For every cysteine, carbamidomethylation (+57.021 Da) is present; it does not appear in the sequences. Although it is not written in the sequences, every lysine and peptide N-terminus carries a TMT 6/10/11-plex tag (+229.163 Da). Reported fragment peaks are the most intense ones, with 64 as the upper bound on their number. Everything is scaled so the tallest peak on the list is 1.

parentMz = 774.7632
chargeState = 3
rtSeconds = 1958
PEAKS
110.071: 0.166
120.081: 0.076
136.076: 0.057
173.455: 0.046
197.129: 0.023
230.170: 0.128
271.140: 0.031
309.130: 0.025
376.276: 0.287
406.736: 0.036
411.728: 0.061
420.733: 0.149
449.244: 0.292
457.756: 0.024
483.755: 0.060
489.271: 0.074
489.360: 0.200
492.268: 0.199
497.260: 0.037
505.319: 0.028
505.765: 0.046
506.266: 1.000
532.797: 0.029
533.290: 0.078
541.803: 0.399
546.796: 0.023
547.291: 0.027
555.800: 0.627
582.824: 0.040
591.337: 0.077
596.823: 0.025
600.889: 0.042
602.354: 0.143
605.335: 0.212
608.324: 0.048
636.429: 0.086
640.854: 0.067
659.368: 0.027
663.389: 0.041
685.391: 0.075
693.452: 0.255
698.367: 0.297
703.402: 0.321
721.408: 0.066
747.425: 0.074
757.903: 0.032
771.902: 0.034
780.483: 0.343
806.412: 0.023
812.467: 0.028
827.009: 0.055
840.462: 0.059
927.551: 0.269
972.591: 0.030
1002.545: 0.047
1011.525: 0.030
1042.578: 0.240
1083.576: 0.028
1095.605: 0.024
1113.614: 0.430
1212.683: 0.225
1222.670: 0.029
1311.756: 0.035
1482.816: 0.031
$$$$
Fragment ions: {"y1 +K": 376.276, "y2 +L": 489.360, "y3 +F": 636.429, "y4 +G": 693.452, "y5 +S": 780.483, "y6 +F": 927.551, "y7 +D": 1042.578, "y8 +A": 1113.614, "y9 +V": 1212.683, "y10 +V": 1311.756, "y12 +GN": 1482.816, "b3 +GAM": 489.271, "b4 +L": 602.354, "b5 +T": 703.402, "b6 +H": 840.462, "b6++": 420.733, "b7++ +G": 449.244, "b8 +N": 1011.525, "b8++": 506.266, "b9++ +V": 555.800, "b10++ +V": 605.335, "b11++ +A": 640.854, "b12++ +D": 698.367, "b13++ +F": 771.902, "y8-H2O": 1095.605, "b5-H2O": 685.391, "b6-H2O++": 411.728, "b8-H2O++": 497.260, "b9-H2O++": 546.796, "b9-NH3++": 547.291, "b10-NH3++": 596.823, "b14-H2O++": 806.412, "a6": 812.467, "GNV internal": 271.140, "HGN internal": 309.130, "H immonium": 110.071, "F immonium": 120.081, "whole tag": 230.170}
Plausible peptides:
1. GAMLTHGNVVADFSGFLK (firm, 99%)
Formula: C100[13C]8H170N24[15N]2O28S
Monoisotopic mass: 2321.2608 Da
Mass error: +3.0 ppm
Explained intensity: 80%
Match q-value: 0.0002
From protein: Long-chain-fatty-acid--CoA ligase 6 (ACSL6, Q9UKU0)
Location: 285-302
Organism: Homo sapiens
Observed mass: 2321.268 Da

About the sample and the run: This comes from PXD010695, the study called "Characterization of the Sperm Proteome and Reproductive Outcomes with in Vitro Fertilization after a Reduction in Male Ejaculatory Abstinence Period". The sample is from Homo sapiens. Proteins were proteolysed with trypsin. Acquisition: HCD on Orbitrap Fusion.